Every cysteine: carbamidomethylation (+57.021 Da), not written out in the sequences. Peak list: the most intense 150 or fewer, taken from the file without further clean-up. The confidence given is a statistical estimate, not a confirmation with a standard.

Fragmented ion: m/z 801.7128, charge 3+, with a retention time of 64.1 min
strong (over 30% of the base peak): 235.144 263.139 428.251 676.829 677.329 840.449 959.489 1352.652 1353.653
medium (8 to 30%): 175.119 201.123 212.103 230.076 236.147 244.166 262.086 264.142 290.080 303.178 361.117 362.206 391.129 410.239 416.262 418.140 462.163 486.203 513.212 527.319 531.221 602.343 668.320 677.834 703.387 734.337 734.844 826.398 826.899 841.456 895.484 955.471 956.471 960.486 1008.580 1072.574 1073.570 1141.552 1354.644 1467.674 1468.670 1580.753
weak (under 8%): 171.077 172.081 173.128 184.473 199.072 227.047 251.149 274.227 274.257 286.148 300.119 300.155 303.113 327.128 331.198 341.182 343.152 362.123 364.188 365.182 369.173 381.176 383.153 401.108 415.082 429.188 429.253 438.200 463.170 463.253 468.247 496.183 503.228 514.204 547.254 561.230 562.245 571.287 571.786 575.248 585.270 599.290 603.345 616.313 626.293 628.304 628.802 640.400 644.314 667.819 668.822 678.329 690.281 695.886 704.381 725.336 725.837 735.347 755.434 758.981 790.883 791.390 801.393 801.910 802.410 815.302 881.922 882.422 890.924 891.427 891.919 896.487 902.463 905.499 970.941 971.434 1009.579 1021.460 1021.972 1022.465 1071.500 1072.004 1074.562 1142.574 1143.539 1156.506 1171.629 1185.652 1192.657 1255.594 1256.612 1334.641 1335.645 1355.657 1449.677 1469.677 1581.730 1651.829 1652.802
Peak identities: [(175.12, "y(1)"), (303.18, "y(2)"), (416.26, "y(3)"), (602.34, "y(4)"), (703.39, "y(5)"), (840.45, "y(6)"), (955.47, "y(7)"), (1141.55, "y(8)"), (571.29, "y(8)++"), (1255.59, "y(9)"), (628.30, "y(9)++"), (1352.65, "y(10)"), (676.83, "y(10)++"), (1467.67, "y(11)"), (734.34, "y(11)++"), (1580.75, "y(12)"), (790.88, "y(12)++"), (826.40, "y(13)++"), (890.92, "y(14)++"), (970.94, "y(15)++"), (1021.46, "y(16)++"), (263.14, "b(2)"), (362.21, "b(3)"), (463.25, "b(4)"), (286.15, "y(2)-NH3"), (1334.64, "y(10)-H2O"), (667.82, "y(10)-H2O++"), (668.32, "y(10)-NH3++"), (1449.68, "y(11)-H2O"), (725.34, "y(11)-H2O++"), (881.92, "y(14)-H2O++"), (1143.54, "y(18)-H2O++"), (235.14, "a(2)"), (173.13, "internal VT-CO"), (201.12, "internal VT"), (212.10, "internal PN"), (262.09, "internal TC"), (290.08, "internal CE"), (300.16, "internal AID"), (327.13, "internal DPN"), (361.12, "internal CEA"), (364.19, "internal YVT"), (391.13, "internal TCE"), (462.16, "internal TCEA"), (513.21, "internal DPNW"), (236.15, "a(2) isotope"), (264.14, "b(2) isotope"), (362.12, "internal CEA isotope"), (463.17, "internal TCEA isotope"), (571.79, "y(8)++ isotope"), (603.35, "y(4) isotope"), (628.80, "y(9)++ isotope"), (668.82, "y(10)-NH3++ isotope"), (677.33, "y(10)++ isotope"), (677.83, "y(10)++ 2nd isotope"), (725.84, "y(11)-H2O++ isotope"), (734.84, "y(11)++ isotope"), (735.35, "y(11)++ 2nd isotope"), (791.39, "y(12)++ isotope"), (826.90, "y(13)++ isotope"), (841.46, "y(6) isotope"), (882.42, "y(14)-H2O++ isotope"), (891.43, "y(14)++ isotope"), (956.47, "y(7) isotope"), (971.43, "y(15)++ isotope"), (1353.65, "y(10) isotope"), (1468.67, "y(11) isotope"), (1469.68, "y(11) 2nd isotope")]
Suggested sequence: VYVTCEAIDPNWDHTWIQR
How sure: 0.99
Molecular formula: C108H155N29O32S | Theoretical neutral mass: 2402.1114 Da | Matched intensity: 67% | Bond coverage: 17 of 18 | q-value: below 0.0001
Further peaks fit a co-eluting peptide: GMNDLLGM(ox)DLVPSPK/2 at m/z 801.90, with y(2) 244.17, b(3) 303.11, y(3) 331.20, b(4) 418.14, y(4) 428.25, y(5) 527.32, b(5) 531.22, y(6) 640.40, y(7) 755.43, y(8) 902.46, y(9) 959.49, y(10) 1072.57, y(11) 1185.65

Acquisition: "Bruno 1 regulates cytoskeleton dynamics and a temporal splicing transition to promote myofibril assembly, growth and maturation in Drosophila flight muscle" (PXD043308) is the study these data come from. Source organism: Drosophila melanogaster. Recorded for this sample: material: flight muscle. The digesting enzyme was trypsin. The instrument was Q Exactive HF, and the fragmentation method was HCD.